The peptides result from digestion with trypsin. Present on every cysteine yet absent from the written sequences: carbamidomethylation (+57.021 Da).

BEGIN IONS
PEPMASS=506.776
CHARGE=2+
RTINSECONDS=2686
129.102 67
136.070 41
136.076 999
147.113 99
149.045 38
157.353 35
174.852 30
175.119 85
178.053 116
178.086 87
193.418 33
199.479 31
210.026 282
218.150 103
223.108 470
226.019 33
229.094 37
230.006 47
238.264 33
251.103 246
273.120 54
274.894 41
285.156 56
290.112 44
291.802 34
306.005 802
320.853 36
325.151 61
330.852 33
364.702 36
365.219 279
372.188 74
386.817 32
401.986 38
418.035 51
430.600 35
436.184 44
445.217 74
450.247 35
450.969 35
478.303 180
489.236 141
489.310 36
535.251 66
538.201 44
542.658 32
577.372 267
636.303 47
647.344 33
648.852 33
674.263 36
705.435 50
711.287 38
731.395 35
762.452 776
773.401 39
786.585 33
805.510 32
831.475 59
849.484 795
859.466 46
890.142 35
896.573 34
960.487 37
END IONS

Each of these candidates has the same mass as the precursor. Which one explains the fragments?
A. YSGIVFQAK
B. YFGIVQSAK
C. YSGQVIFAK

C, namely YSGQVIFAK. b and y ions matched: 6 for A, 3 for B and 11 for C.

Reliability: confident
Matched peaks: {"immonium Y": 136.076, "y8": 849.484, "y7": 762.452, "a2": 223.108, "y3": 365.219, "y5": 577.372, "b2": 251.103, "y4": 478.303, "y2": 218.150, "y1": 147.113, "SGQV internal": 372.188, "y1-H2O": 129.102, "b5": 535.251, "y8-H2O": 831.475, "GQV internal": 285.156, "SGQ internal": 273.120, "y6": 705.435, "b3-H2O": 290.112, "b4": 436.184}